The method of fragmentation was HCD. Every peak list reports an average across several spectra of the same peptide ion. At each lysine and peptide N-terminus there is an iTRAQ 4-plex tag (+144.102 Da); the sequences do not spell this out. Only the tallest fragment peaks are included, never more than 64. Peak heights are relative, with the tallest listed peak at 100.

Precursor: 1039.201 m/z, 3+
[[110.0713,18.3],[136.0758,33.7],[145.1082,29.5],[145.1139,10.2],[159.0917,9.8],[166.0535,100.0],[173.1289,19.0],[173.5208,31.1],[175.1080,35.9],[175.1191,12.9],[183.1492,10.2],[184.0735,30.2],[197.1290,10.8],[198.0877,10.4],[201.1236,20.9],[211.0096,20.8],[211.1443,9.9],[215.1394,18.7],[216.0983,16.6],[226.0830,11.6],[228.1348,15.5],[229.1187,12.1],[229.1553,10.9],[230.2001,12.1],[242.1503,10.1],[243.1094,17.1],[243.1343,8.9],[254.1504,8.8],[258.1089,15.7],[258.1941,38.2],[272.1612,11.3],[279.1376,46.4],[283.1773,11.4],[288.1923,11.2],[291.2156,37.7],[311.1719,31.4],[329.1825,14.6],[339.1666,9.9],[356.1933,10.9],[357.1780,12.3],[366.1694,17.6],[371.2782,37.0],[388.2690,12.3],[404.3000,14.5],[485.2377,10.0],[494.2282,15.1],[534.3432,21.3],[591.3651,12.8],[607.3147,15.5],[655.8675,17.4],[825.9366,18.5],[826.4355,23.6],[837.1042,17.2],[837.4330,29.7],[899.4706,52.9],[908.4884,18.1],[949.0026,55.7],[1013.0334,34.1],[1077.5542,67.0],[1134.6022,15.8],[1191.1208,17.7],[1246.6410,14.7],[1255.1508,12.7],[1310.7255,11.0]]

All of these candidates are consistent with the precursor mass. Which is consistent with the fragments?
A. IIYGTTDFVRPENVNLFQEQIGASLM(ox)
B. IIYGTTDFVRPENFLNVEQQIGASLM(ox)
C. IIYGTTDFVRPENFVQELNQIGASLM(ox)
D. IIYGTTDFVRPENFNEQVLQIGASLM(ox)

Choice C, IIYGTTDFVRPENFVQELNQIGASLM(ox). Matched b and y ions stand at 15 for A, 17 for B, 19 for C and 17 for D.

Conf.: confident, 99%
Marked peaks:
136.0758	Y immonium
145.1082	intact tag
166.0535	y1
173.1289	int(SL-CO)
198.0877	int(GAS-H2O)
201.1236	int(SL)
215.1394	y2-CH4SO
216.0983	int(GAS)
228.1348	int(VQ)
230.2001	a1
242.1503	int(QI)
243.1094	int(NQ)
243.1343	int(EL)
254.1504	int(ASL-H2O)
258.1089	int(QE)
258.1941	b1
272.1612	int(ASL)
279.1376	y2
329.1825	int(IGAS)
339.1666	int(VQE-H2O)
356.1933	int(LNQ)
357.1780	int(VQE)
366.1694	y3
371.2782	b2
485.2377	int(QELN)
494.2282	y5
534.3432	b3
591.3651	b4
607.3147	y6
655.8675	b10++
825.9366	b13++
826.4355	b13++ isotope
899.4706	b14++
908.4884	b7
949.0026	b15++
1013.0334	b16++
1077.5542	b17++
1191.1208	b19++
1246.6410	b20-NH3++
1255.1508	b20++
1310.7255	b10